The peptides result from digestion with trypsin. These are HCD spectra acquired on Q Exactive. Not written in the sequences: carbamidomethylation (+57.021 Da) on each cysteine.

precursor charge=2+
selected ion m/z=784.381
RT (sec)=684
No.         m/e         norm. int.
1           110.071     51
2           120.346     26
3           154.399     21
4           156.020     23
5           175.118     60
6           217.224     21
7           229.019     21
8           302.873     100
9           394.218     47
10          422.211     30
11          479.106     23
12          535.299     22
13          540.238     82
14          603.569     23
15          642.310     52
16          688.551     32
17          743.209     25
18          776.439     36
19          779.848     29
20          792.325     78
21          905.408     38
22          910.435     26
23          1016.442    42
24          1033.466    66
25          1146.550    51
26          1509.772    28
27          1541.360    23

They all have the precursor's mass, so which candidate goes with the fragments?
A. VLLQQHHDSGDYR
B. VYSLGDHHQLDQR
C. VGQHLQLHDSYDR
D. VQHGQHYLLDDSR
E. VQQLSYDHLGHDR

Choice C, VGQHLQLHDSYDR. The counts of b and y ions that match are 1 for A, 1 for B, 10 for C, 3 for D and 1 for E.

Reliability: near certain
What each peak is:
540.24 → y4
792.33 → y6
1033.47 → y8
175.12 → y1
642.31 → y10 2+
110.07 → immonium H
1146.55 → y9
394.22 → a4
1016.44 → y8-NH3
905.41 → y7
776.44 → b7
422.21 → b4
535.30 → b5